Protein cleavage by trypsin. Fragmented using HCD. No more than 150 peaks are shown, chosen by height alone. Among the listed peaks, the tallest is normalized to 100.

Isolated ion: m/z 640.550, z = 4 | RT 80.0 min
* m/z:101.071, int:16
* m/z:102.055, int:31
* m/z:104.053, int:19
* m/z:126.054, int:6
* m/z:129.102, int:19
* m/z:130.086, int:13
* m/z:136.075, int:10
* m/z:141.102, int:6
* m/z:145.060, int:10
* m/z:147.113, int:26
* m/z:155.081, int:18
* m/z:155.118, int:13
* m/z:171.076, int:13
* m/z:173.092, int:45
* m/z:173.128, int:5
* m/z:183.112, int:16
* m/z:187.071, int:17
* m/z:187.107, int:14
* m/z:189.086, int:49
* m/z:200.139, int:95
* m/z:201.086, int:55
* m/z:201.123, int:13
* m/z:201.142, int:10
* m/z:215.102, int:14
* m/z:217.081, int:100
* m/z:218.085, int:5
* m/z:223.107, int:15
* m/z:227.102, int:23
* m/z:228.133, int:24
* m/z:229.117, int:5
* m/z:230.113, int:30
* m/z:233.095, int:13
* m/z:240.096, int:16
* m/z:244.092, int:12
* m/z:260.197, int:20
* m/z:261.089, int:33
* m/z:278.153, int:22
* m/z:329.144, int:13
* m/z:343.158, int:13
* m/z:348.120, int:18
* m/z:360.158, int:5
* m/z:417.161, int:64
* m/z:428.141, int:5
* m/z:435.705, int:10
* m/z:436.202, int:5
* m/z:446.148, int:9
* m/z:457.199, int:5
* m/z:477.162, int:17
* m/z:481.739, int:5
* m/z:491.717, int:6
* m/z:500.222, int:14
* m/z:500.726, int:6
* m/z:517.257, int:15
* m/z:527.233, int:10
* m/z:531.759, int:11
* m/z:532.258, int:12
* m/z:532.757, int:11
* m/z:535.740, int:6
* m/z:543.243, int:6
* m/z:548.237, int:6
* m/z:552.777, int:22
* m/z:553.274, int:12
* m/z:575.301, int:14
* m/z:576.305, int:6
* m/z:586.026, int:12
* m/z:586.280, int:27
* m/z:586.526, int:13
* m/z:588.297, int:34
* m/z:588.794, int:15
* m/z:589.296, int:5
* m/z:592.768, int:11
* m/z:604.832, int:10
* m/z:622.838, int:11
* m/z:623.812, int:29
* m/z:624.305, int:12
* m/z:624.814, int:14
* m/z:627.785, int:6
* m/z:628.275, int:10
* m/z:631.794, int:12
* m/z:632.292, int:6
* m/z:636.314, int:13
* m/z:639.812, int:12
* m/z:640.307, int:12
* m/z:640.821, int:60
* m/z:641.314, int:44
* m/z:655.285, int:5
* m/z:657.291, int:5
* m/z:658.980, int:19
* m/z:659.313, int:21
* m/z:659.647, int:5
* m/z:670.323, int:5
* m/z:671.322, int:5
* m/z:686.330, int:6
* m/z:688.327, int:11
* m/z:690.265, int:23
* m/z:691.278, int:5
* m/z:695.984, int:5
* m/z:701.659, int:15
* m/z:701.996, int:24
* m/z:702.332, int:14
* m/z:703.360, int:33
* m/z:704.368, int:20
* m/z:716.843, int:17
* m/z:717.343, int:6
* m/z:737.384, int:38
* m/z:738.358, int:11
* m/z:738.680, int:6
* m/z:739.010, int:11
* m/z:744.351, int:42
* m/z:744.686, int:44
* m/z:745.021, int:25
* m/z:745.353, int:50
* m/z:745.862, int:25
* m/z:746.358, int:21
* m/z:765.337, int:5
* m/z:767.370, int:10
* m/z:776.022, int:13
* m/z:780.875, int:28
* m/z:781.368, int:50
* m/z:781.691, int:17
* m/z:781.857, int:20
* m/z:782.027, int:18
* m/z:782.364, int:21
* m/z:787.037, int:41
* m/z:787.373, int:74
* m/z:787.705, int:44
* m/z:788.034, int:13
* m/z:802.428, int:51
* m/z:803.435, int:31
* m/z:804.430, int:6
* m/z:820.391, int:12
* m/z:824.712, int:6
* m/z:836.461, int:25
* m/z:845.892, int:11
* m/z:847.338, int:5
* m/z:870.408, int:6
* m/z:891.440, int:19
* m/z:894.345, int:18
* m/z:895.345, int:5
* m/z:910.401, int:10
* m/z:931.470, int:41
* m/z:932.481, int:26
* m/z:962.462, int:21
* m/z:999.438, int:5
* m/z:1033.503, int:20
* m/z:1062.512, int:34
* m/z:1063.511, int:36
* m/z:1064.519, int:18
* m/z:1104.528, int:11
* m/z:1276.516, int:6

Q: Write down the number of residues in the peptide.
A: 25 residues in total.

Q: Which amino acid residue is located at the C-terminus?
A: K (lysine).

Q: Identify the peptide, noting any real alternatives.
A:
#1 AEQQQREEAGGEAAAAAAAERGEMK (firm)

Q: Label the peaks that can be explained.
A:
mz,ion
101.07,Imm-Q
102.06,Imm-E
104.05,Imm-M
129.10,y1-H2O
130.09,y1-NH3
147.11,y1
173.09,a2
201.09,b2
244.09,internal GGE
278.15,y2
329.14,b3
343.16,internal EAAA
435.71,b7++
436.20,b7++ isotope
457.20,b4
481.74,y9++
491.72,b8-NH3++
500.22,b8++
500.73,b8++ isotope
517.26,y10++
527.23,b9-NH3++
535.74,b9++
552.78,y11++
553.27,y11++ isotope
588.30,y12++
588.79,y12++ isotope
589.30,y12++ 2nd isotope
592.77,b11++
623.81,y13++
657.29,b12++
658.98,y20+++
659.31,y20+++ isotope
659.65,y20+++ 2nd isotope
688.33,y14++
701.66,y21+++
702.00,y21+++ isotope
702.33,y21+++ 2nd isotope
716.84,y15++
717.34,y15++ isotope
744.35,y22+++
744.69,y22+++ isotope
745.02,y22+++ 2nd isotope
745.35,y16++
780.88,y17++
787.04,y23+++
787.37,y23+++ isotope
787.71,y23+++ 2nd isotope
788.03,y23+++ 3rd isotope
820.39,y7
870.41,b7
891.44,y8
962.46,y9
999.44,b8
1033.50,y10
1104.53,y11

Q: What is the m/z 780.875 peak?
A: The identity of the m/z 780.875 peak is y17++: the last 17 residues (AGGEAAAAAAAERGEMK), charge 2+.

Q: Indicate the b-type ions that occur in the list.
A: b2, b3, b4, b7, b8, b9, b11 and b12.

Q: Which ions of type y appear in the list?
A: y1, y2, y7, y8, y9, y10, y11, y12, y13, y14, y15, y16, y17, y20, y21, y22 and y23.

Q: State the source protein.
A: AT-rich interactive domain-containing protein 1A (ARID1A, O14497), residues 27 to 51.